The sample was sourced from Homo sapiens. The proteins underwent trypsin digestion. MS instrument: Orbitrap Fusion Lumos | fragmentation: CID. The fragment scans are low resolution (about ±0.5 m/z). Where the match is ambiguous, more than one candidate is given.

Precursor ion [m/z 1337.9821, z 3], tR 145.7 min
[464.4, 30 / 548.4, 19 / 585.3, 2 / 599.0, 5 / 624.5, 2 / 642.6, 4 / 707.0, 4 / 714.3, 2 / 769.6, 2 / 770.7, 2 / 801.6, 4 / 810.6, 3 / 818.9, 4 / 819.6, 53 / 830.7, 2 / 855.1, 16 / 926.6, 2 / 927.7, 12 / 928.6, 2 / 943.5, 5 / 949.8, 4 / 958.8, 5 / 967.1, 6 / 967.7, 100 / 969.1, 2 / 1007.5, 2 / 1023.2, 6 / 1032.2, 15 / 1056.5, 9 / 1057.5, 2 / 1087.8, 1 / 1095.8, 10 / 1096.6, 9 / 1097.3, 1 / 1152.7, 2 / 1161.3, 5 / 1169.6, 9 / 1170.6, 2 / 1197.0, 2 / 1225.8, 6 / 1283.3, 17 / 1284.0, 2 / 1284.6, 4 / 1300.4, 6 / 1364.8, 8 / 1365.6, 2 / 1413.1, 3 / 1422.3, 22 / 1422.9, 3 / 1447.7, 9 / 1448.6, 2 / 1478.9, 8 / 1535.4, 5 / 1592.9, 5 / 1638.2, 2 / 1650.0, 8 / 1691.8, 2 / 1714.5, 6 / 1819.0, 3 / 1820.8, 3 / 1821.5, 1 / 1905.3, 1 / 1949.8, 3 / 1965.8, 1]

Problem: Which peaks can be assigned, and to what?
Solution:
  830.7 y3 +PK[+229.1629]K[+229.1629]
  927.7 y4 +P
  464.4 y4²⁺
  1095.8 y6 +PA
  548.4 y6²⁺
  599.0 y7²⁺ +T
  642.6 y8²⁺ +S
  707.0 y9²⁺ +E
  1638.2 y11 +PQ
  819.6 y11²⁺
  855.1 y12²⁺ +A
  967.7 y14²⁺ +PQ
  1032.2 y15²⁺ +E
  1161.3 y17²⁺ +EE
  1225.8 y18²⁺ +E
  1283.3 y19²⁺ +D
  1364.8 y20²⁺ +Y
  1422.3 y21²⁺ +D
  1478.9 y22²⁺ +L
  1535.4 y23²⁺ +L
  1592.9 y24²⁺ +D
  1650.0 y25²⁺ +N
  1714.5 y26²⁺ +E
  585.3 b5
  714.3 b6 +E
  943.5 b8 +ND
  1056.5 b9 +L
  1169.6 b10 +L
  1284.6 b11 +D
  1447.7 b12 +Y
  1691.8 b14 +DE
  1820.8 b15 +E
  1949.8 b16 +E
  1819.0 b30²⁺
  1023.2 y15-H2O²⁺
  928.6 y4 13C
  1057.5 b9 13C
  1170.6 b10 13C
  1448.6 b12 13C

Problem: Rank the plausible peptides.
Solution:
- [+42.0106]-AEQDVENDLLDYDEEEEPQAPQESTPAPPK[+229.1629]K[+229.1629]	99%

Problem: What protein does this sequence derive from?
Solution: ATP-dependent RNA helicase DDX39A (DDX39A, O00148), residues 2 to 32.

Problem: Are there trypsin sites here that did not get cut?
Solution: Missed sites: 1, after K30.